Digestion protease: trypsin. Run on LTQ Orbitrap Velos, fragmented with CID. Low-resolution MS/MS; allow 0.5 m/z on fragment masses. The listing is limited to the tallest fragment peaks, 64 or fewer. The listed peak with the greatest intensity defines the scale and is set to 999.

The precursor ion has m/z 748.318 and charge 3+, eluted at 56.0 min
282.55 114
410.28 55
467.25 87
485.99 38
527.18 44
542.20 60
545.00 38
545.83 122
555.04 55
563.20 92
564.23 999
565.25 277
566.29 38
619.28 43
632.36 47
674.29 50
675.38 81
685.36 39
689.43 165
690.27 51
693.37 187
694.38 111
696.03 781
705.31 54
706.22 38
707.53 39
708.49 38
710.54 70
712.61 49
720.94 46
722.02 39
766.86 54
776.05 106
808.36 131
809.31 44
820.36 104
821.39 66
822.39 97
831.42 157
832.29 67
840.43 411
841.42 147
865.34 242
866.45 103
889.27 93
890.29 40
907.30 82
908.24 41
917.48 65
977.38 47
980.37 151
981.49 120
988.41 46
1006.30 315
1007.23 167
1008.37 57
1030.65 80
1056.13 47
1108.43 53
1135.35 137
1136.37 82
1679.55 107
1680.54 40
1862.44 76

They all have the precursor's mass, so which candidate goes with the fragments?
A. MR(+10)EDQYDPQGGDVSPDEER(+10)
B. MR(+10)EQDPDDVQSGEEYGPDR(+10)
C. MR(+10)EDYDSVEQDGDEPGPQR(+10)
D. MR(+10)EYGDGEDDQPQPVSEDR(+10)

MR(+10)EDYDSVEQDGDEPGPQR(+10), choice C. Matches (b and y ions) = 4 for A, 3 for B, 26 for C and 5 for D.

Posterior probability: 0.99
Assignments:
282.55  y5++
410.28  y3+
467.25  y4+
542.20  b4+
545.83  y10-H2O++
564.23  y5+
565.25  y5+ isotope
619.28  y11++
632.36  b10++
675.38  y6-H2O+
693.37  y6+
694.38  y6+ isotope
705.31  b5+
766.86  b13-H2O++
776.05  b13++
808.36  y7+
809.31  y7+ isotope
820.36  b6+
821.39  b6+ isotope
831.42  b14-H2O++
840.43  b14++
865.34  y8+
866.45  y8+ isotope
889.27  b7-H2O+ or b15++
907.30  b7+
908.24  b7+ isotope
917.48  b16++
980.37  y9+
981.49  y9+ isotope
988.41  b8-H2O+
1006.30  b8+
1007.23  b8+ isotope
1108.43  y10+
1135.35  b9+
1136.37  b9+ isotope
1679.55  b14+
1680.54  b14+ isotope